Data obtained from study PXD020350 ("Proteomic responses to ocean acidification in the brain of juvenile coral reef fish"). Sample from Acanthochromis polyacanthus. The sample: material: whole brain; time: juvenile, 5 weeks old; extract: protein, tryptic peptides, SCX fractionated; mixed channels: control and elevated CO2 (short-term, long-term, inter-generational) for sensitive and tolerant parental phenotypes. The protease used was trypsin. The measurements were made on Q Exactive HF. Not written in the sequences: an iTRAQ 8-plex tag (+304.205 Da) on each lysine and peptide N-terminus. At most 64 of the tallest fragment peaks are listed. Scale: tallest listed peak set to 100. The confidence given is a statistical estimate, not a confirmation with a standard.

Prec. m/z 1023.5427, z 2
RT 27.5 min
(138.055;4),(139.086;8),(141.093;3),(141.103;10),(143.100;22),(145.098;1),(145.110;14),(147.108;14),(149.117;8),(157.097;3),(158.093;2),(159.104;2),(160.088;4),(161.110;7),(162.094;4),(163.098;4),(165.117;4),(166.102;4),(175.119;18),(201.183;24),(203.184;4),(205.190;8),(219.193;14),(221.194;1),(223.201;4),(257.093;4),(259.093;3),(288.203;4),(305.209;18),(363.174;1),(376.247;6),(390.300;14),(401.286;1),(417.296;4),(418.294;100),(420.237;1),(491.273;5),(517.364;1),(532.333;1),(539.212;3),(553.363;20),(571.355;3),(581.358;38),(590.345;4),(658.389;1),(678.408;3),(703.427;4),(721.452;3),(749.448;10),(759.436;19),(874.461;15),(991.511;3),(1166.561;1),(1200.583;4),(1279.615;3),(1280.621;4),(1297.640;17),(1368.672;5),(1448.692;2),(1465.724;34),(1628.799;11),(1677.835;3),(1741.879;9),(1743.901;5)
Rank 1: LYPAPPNDDTSPVSLR (prob. 99%)
Formula: C84[13C]7H144N23[15N]O29; Theoretical neutral mass: 2045.0736 Da; Share of listed intensity explained: 61%; From protein: Transketolase (A0A3Q1EX22); Protein positions: 285-300; Protein's organism: Acanthochromis polyacanthus; Precursor neutral mass: 2045.071 Da; Residues the ladder does not order: P6-D8, P12-S14
Peak identities:
* 175.12 = y1
* 288.20 = y2
* 571.36 = y5
* 658.39 = y6
* 759.44 = y7
* 874.46 = y8
* 1200.58 = y11
* 1297.64 = y12
* 1368.67 = y13
* 1465.72 = y14
* 1628.80 = y15
* 418.29 = b1
* 581.36 = b2
* 678.41 = b3
* 749.45 = b4
* 158.09 = y1-17
* 1279.62 = y12-18
* 1448.69 = y14-17
* 390.30 = a1
* 553.36 = a2
* 721.45 = a4
* 539.21 = int(PPNDD)
* 305.21 = cleaved tag
* 1280.62 = y12-18 13C